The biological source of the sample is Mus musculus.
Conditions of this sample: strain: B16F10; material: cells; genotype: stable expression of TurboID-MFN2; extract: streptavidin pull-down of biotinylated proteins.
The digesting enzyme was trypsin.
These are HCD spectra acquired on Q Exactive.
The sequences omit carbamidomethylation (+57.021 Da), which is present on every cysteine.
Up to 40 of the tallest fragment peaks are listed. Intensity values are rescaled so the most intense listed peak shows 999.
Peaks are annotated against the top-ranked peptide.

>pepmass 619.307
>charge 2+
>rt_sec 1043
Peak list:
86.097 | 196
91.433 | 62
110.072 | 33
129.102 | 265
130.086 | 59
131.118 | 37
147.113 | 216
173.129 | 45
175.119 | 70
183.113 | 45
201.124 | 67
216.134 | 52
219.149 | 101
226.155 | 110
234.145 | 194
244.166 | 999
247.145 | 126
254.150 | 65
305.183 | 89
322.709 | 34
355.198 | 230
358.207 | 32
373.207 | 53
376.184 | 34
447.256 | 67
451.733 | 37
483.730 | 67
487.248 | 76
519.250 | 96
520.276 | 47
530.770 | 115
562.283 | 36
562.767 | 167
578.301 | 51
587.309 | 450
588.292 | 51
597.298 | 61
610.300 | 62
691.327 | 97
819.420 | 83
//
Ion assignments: a3+ 244.166, precursor-CH4SO++ 587.309, y1-H2O+ 129.102, b4-CH4SO+ 355.198, y1+ 147.113, imm(L/I) 86.097, y2+ 234.145, y11++ 562.767, y11-CH4SO++ 530.770, y7+ 691.327, y10++ 519.250, y3+ 305.183, y8+ 819.420, y10-CH4SO++ 487.248, b2+ 201.124, y5+ 447.256, y9++ 483.730, b3-H2O+ 254.150, precursor-H2O++ 610.300, y1-NH3+ 130.086, y2-H2O+ 216.134, b2-H2O+ 183.113, a2+ 173.129, y9-CH4SO++ 451.733, y6+ 562.283, y4-H2O+ 358.207
Top hit: LSAM[Oxidation]KEDAAASK (confidence 99%)
Modified residues: oxidation on M4 | Formula: C50H88N14O20S | Intensity explained: 82% | Bond coverage: 10 of 11 | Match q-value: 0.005 | Taxon: Mus musculus | Neutral mass: 1236.599 Da | Cleavage: one end was not made by the enzyme | Stretches of unproven order: none